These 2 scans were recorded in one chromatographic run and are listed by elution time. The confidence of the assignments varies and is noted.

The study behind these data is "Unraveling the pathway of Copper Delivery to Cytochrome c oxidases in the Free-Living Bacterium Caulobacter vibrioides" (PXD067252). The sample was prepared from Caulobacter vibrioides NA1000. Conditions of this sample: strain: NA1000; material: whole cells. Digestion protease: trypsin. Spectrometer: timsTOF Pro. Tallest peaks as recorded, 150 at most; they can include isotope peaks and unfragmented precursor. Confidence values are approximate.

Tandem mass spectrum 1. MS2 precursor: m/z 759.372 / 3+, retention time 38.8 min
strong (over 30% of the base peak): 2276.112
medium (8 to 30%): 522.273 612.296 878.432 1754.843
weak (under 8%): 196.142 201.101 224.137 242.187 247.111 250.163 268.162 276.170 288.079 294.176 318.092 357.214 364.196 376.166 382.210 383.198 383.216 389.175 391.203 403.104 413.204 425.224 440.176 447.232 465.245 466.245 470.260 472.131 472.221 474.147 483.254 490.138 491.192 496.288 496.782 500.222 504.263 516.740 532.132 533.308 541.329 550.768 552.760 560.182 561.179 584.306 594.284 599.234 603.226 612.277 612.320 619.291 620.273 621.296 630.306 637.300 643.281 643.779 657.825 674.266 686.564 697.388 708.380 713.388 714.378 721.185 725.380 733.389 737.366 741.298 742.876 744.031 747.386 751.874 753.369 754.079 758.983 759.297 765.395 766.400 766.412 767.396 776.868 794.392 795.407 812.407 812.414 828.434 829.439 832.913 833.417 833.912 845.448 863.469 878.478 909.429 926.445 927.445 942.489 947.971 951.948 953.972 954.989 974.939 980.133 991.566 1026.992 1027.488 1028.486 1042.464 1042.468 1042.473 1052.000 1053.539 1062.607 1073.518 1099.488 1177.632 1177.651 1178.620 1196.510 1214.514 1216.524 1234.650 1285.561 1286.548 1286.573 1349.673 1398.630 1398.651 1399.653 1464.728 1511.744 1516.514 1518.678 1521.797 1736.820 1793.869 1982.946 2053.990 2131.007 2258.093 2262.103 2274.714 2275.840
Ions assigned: 224.14: b2-H2O, 242.19: internal-IK, 276.17: y2-H2O, 294.18: y2, 318.09: internal-SDD, 357.21: internal-IKD, 376.17: internal-PMF, 382.21: b4-H2O, 383.20: y6++, 383.22: b4-H2O 13C, 413.20: internal-ST[-18.0106]EL, 425.22: y3, 465.25: b5-H2O, 472.22: internal-KDPM, 483.25: b5, 491.19: internal-DPMF, 496.29: y8++, 504.26: y4-H2O, 522.27: y4, 584.31: a6, 594.28: b6-H2O, 612.30: b6, 619.29: y5-H2O, 620.27: y5-NH3, 637.30: y5, 697.39: a7, 725.38: b7, 747.39: y6-H2O, 753.37: prec-H2O+++, 765.40: y6, 766.40: y6 13C, 794.39: b8-H2O, 812.41: b8, 832.91: y15++, 833.42: y15++ 13C, 833.91: y15++ 13C2, 878.48: y7, 909.43: b9-H2O, 926.45: b18++, 991.57: y8, 1042.47: b10, 1062.61: y9, 1099.49: b11, 1177.63: y10, 1196.51: b12-H2O, 1214.51: b12, 1234.65: y11, 1285.56: b13, 1286.57: b13 13C, 1349.67: y12, 1398.65: b14, 1399.65: b14 13C, 1736.82: b17-H2O, 1754.84: b17, 1793.87: y16, 1982.95: b19, 2131.01: y20-NH3, 2276.11: prec
Sequences that fit:
#1 QIAST[-18.0106]ELSDDGDALIKDPMFK, probability 35%
#2 QIAS[-18.0106]TELSDDGDALIKDPMFK, probability 35%
#3 QIASTE[-18.0106]LSDDGDALIKDPMFK, probability 5%
The site of the modification is ambiguous.

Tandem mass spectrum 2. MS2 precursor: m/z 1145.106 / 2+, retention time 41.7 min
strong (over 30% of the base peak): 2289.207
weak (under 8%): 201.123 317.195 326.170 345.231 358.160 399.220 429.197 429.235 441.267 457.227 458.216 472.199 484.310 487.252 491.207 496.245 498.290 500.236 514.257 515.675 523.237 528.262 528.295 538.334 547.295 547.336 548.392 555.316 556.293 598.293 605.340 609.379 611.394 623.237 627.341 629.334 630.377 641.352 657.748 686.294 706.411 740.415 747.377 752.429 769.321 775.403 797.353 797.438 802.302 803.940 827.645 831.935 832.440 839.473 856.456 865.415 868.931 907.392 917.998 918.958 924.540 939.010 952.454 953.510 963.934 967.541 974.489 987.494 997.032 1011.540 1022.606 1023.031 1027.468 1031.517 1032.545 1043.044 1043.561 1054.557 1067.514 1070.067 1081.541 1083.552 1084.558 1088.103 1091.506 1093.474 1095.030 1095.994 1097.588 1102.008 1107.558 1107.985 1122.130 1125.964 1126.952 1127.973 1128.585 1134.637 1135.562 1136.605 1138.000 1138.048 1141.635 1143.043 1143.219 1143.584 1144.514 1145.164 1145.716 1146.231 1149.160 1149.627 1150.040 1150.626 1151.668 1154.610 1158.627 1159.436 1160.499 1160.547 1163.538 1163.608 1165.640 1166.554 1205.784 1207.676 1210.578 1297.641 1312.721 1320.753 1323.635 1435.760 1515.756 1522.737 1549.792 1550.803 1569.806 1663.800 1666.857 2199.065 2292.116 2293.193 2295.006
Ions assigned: 201.12: a2, 358.16: b3, 429.24: a4, 457.23: b4, 538.33: y4, 556.29: b5, 609.38: y5, 627.34: b6, 740.42: b7, 775.40: y14++, 831.94: y15++, 832.44: y15++ 13C, 952.45: b9-NH3, 1136.61: prec-NH3++, 1435.76: y13, 1549.79: y14, 1550.80: y14 13C, 1663.80: b16-NH3, 2289.21: prec
Sequences that fit:
#1 DIEVVAINDLGPVETN[+0.9840]AHLLR, probability 40%
#2 DIEVVAIN[+0.9840]DLGPVETNAHLLR, probability 35%
The site of the modification is ambiguous.